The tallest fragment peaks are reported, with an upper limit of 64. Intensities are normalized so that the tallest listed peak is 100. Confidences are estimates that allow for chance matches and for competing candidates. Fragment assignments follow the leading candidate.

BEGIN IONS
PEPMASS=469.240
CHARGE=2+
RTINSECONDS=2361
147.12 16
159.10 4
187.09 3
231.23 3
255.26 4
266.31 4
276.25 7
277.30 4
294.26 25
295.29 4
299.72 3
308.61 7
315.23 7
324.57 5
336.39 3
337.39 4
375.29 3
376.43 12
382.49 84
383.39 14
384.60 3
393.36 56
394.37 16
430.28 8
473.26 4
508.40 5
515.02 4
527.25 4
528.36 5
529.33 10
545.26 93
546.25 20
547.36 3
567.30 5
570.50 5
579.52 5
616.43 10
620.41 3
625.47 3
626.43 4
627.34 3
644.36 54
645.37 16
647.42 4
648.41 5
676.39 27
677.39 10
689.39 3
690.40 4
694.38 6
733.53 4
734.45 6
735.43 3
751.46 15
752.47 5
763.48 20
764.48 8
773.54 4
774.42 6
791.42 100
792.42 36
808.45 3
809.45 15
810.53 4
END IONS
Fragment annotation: 147.12: y1 +K | 294.26: y2 +F | 393.36: y3 +V | 508.40: y4 +D | 751.46: y6 +SR | 376.43: y6 2+ | 187.09: b2 +DA | 430.28: b4 +SR | 545.26: b5 +D | 644.36: b6 +V | 791.42: b7 +F | 276.25: y2-H2O | 375.29: y3-H2O | 647.42: y5-NH3 | 733.53: y6-H2O | 734.45: y6-NH3 | 527.25: b5-H2O | 626.43: b6-H2O | 774.42: b7-NH3 | 159.10: a2 | 394.37: y3 iso1 | 546.25: b5 iso1 | 645.37: b6 iso1 | 735.43: y6-NH3 iso1 | 752.47: y6 iso1 | 792.42: b7 iso1
Best match: DASRDVFK
Est. probability: 99%
Elemental formula: C40H64N12O14; Precursor neutral mass: 936.465 Da

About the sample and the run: The sample: organism: Bdellovibrio bacteriovorus; material: cells; extract: sucrose gradient top fraction (soluble cytosolic proteins); method: LTQ Orbitrap Velos, CID, 120 min stepped gradient. Proteolysis was carried out with trypsin. Frag. method: CID. Fragments were measured at unit resolution, so match them within 0.5 m/z.